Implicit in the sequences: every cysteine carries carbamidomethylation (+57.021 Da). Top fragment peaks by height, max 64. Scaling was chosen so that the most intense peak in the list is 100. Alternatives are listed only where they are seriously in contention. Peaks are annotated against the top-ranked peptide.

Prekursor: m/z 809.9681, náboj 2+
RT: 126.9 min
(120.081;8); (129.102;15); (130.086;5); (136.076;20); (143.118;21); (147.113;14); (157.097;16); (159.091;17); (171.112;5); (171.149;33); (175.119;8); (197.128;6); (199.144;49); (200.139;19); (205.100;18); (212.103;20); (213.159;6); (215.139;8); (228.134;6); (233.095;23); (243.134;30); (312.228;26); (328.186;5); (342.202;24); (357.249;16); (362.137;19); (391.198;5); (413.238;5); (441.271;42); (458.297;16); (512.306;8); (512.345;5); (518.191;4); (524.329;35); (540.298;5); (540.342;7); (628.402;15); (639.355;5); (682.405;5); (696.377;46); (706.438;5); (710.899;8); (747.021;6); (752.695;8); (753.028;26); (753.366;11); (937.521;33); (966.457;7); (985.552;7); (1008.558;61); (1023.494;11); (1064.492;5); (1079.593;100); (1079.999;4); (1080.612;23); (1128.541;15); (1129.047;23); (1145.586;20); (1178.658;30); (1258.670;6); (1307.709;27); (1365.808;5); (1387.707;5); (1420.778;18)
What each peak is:
mz,ion
175.12,y1 +R
524.33,y4 +HIV
639.36,y5 +D
696.38,y6 +G
937.52,y8 +QI
1008.56,y9 +A
1079.59,y10 +A
540.30,y10 2+
1178.66,y11 +V
1307.71,y12 +E
1420.78,y13 +L
710.90,y13 2+
199.14,b2 +VV
312.23,b3 +L
441.27,b4 +E
540.34,b5 +V
682.41,b7 +AA
171.15,a2
512.35,a5
143.12,int. VA-CO
171.11,int. VA
213.16,int. VL
215.14,int. LE-CO
243.13,int. LE
342.20,int. VLE
413.24,int. LEVA
Top candidate: VVLEVAAQIGDHIVR
ID confidence: very strong
Formula: C72H123N21O21; Theoretical neutral mass: 1617.9202 Da; Precursor error: +0.9 ppm; Explained intensity: 58%; Bond coverage: 10 of 14; Protein match: ATP synthase subunit beta (atpD, B9L7Y7); Position in protein: 41-55; Observed mass: 1617.922 Da

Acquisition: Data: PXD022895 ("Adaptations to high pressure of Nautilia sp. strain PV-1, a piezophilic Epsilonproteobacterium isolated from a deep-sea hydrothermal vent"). Organism: Nautilia sp. PV-1. Digestion of the proteins employed trypsin. The mass spectrometer used for acquisition was Q Exactive HF.